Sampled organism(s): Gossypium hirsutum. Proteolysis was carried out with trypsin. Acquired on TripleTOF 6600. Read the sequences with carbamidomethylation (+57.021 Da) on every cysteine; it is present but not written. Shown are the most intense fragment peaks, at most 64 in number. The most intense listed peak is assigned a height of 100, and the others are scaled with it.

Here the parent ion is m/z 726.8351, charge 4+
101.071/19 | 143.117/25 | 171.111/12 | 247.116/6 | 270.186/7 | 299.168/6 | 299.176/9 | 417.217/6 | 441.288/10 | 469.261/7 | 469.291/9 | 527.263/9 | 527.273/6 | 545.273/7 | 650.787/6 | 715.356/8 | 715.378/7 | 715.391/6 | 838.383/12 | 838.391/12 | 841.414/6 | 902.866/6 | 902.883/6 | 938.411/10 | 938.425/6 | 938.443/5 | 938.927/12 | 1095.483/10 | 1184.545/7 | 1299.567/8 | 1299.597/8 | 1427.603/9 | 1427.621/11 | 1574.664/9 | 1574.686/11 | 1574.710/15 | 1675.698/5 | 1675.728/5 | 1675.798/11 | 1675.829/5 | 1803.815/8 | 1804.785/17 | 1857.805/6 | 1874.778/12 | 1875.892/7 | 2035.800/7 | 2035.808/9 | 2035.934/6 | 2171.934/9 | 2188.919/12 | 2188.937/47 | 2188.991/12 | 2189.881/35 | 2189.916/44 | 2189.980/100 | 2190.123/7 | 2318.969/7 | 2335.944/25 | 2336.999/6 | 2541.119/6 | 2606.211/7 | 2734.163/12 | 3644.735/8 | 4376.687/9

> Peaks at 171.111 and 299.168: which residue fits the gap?
It works out to 128.057, which fits glutamine (Q) (residue mass 128.059).

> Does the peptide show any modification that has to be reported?
Yes, list oxidation on M7.

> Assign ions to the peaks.
101.07 [imm. Q], 143.12 [a_2], 171.11 [b_2], 299.17 [b_3], 417.22 [internal-GIVM[+15.9949]], 527.27 [y_4], 715.38 [b_7], 838.38 [y_13^2], 841.41 [y_6], 938.43 [y_15^2], 938.93 [y_15^2+i], 1095.48 [y_18^2], 1184.55 [y_9], 1299.60 [y_10], 1427.62 [y_11], 1574.71 [y_12], 1675.73 [y_13], 1804.79 [y_14], 1857.81 [y_15-18], 2171.93 [y_18-18], 2189.92 [y_18], 2318.97 [y_19-18], 2337.00 [y_19], 2734.16 [y_23]

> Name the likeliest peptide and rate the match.
GIQGIVM[+15.9949]PGCAETFQDSQQWQHQSR
How sure: near certain, 99%
Alternative assignments: none close